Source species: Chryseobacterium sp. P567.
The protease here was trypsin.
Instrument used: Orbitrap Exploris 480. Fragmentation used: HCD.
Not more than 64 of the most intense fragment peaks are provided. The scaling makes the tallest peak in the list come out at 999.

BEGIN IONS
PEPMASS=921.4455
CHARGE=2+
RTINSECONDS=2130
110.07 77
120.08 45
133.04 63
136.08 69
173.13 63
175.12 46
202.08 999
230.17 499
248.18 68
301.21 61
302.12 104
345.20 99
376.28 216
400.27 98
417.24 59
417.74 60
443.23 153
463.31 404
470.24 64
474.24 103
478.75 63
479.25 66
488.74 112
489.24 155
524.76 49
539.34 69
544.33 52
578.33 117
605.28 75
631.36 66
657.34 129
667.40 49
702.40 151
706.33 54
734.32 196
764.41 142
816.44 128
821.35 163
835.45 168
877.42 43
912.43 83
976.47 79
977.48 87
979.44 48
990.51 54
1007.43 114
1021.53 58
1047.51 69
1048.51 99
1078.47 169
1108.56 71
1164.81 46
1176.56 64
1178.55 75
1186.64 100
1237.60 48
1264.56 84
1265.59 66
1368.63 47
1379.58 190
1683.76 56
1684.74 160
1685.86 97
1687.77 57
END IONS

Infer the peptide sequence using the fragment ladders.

The precursor appears at m/z 921.4455 with charge 2+; its neutral mass is 1840.876 Da.

y ladder (C-terminus first), start = water + proton (19.018):
y1 376.28: +357.26 = K(+229.16)
y2 463.31: +87.03 = S
y3 578.33: +115.02 = D
y4 764.41: +186.08 = W
y5 835.45: +71.04 = A
y6 1021.53: +186.08 = W
y7 1108.56: +87.03 = S
y8 1237.60: +129.04 = E
y9 1368.63: +131.03 = M
Going from the last y ion to the whole peptide (MH+): 473.25 = maybe M(+15.99) + P, after taking off the terminal +229.16; order not shown

b series (read from the N-terminus; start 1.007, a proton):
b1 345.20: +344.19 = D with the terminal +229.16
b2 474.24: +129.04 = E
b3 605.28: +131.04 = M
b4 734.32: +129.04 = E
b5 821.35: +87.03 = S
b6 1007.43: +186.08 = W
b7 1078.47: +71.04 = A
b9 1379.58: +301.11 = maybe D + W; order not shown
Delta (MH+ - H2O - last b): 444.29 = maybe K(+229.16) + S; order not shown

The matching sequence is (tmt)-DEMESWAWDSK(tmt), which has a calculated mass of 1840.871 Da.

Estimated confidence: confident
Annotated peaks:
tag ion	230.17
y2	463.31
y1	376.28
b4	734.32
b9	1379.58
b7	1078.47
y5	835.45
b5	821.35
y4	764.41
y3	578.33
b6	1007.43
b2	474.24
b1	345.20
prec-H2O(2+)	912.43
b3	605.28
y7	1108.56
y6	1021.53
a4	706.33
a6	979.44
y8	1237.60
y9	1368.63